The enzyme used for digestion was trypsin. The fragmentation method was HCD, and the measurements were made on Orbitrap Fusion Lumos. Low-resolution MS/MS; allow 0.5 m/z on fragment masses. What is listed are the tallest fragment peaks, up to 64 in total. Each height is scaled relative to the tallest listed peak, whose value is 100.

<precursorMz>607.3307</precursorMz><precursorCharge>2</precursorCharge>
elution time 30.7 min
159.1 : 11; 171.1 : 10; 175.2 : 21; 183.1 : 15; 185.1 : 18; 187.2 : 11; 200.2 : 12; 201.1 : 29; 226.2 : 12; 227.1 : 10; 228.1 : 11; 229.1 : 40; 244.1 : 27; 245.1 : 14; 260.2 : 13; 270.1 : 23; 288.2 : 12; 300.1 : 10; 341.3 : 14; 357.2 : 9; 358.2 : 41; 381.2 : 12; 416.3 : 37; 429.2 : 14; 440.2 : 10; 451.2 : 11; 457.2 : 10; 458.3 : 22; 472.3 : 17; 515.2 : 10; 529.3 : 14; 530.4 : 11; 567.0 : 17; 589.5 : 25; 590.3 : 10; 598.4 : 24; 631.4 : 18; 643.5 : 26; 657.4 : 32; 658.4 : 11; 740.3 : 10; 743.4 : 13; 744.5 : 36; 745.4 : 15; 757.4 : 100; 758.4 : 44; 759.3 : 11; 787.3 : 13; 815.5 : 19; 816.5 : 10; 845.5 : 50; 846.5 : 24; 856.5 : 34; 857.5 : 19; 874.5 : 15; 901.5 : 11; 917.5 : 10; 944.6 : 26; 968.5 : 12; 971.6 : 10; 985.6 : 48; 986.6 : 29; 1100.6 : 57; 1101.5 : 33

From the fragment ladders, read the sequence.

The precursor ion (m/z 607.3307, charge 2+) has a neutral mass of 1212.647 Da.

y fragments, read from the C-terminus, starting with one water and one proton (19.018):
y1 175.2: +156.2 = R
y2 288.2: +113.0 = L/I
y? 416.3: +128.1 = a gap (could be K/Q, or A + G, in either order)
y? 529.3: +113.0 = L/I
y? 643.5: +114.2 = N
y? 757.4: +113.9 = N
y? 856.5: +99.1 = V
y? 985.6: +129.1 = E
y? 1100.6: +115.0 = D
From: last y ion; to: whole peptide (MH+); difference: 113.1 = L/I

b-ion ladder, read starting at the N-terminus, from a single proton (1.007):
b2 229.1: +228.1 = a gap (could be D + L/I, or E + V, or M + P, or N + N, in either order)
b3 358.2: +129.1 = E
b4 457.2: +99.0 = V

Partial sequence: LDEVNNL<128.1>LR. L = Leu or Ile.

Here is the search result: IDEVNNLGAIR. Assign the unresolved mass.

Gap 128.1 -> GA (128.059)
Its calculated mass is 1212.646 Da, and the precursor gives 1212.647.

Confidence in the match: 99%
Peak assignments: [(757.4, "y7"), (1100.6, "y10"), (985.6, "y9"), (758.4, "y7 iso1"), (358.2, "b3"), (229.1, "b2"), (416.3, "y4"), (856.5, "y8"), (1101.5, "y10 iso1"), (986.6, "y9 iso1"), (201.1, "a2"), (643.5, "y6"), (598.4, "precursor-18^2"), (270.1, "y2-18"), (175.2, "y1"), (857.5, "y8 iso1"), (529.3, "y5"), (341.3, "y3-18"), (968.5, "y9-17"), (288.2, "y2"), (457.2, "b4")]